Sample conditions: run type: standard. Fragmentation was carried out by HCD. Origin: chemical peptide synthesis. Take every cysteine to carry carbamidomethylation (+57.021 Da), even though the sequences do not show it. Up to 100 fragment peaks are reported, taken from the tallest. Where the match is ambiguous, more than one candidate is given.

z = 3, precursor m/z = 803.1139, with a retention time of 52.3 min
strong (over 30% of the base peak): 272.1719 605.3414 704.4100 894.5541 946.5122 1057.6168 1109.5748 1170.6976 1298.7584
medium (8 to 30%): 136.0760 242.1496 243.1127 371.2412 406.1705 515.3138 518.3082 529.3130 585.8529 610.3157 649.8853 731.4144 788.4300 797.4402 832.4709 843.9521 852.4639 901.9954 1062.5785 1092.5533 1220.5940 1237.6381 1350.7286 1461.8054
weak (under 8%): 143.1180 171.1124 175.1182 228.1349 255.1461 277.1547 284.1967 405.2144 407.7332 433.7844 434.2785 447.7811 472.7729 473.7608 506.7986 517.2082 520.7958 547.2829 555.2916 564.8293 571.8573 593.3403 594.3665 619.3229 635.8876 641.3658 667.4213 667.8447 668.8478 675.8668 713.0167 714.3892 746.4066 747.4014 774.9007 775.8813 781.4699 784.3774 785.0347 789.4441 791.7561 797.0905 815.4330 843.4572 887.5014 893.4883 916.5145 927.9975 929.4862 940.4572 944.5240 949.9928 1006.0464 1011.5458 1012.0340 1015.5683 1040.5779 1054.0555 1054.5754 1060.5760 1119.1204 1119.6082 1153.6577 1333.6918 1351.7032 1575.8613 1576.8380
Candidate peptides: {"GLLNLRNLYLQYNQVSFVPR": "confident"}
Modified residues: none
Formula: C111H175N31O29
Precursor mass error: +1.1 ppm
Backbone bonds with an ion: 16 of 19
Precursor neutral mass: 2406.320 Da
Residues the ladder does not order: G1-L2, N4-R6
Fragment assignments:
y1: 175.1182
y2: 272.1719
y3: 371.2412
y4: 518.3082
y5: 605.3414
y6: 704.4100
y7: 832.4709
y8: 946.5122
y8^2: 473.7608
y9: 1109.5748
y9^2: 555.2916
y10: 1237.6381
y10^2: 619.3229
y11: 1350.7286
y11^2: 675.8668
y17^2: 1062.5785
y18^2: 1119.1204
b2: 171.1124
b3: 284.1967
b6: 667.4213
b7: 781.4699
b8: 894.5541
b8^2: 447.7811
b9: 1057.6168
b9^2: 529.3130
b10: 1170.6976
b10^2: 585.8529
b11: 1298.7584
b11^2: 649.8853
b12: 1461.8054
b12^2: 731.4144
b13: 1575.8613
b13^2: 788.4300
b14^2: 852.4639
b15^2: 901.9954
y2-17: 255.1461
y7-17: 815.4330
y7-18^2: 407.7332
y8-17: 929.4862
y9-17: 1092.5533
y10-17: 1220.5940
y10-18^2: 610.3157
y11-17: 1333.6918
y17-17^2: 1054.0555
b9-17: 1040.5779
b9-17^2: 520.7958
b10-17: 1153.6577
b11-17^2: 641.3658
b14-18^2: 843.4572
b14-17^2: 843.9521
b15-17^2: 893.4883
a2: 143.1180
p-17^3: 797.4402
internal LN: 228.1349
internal LQ: 242.1496
internal LY: 277.1547
internal YLQ: 405.2144
internal QYN: 406.1705
imm Y: 136.0760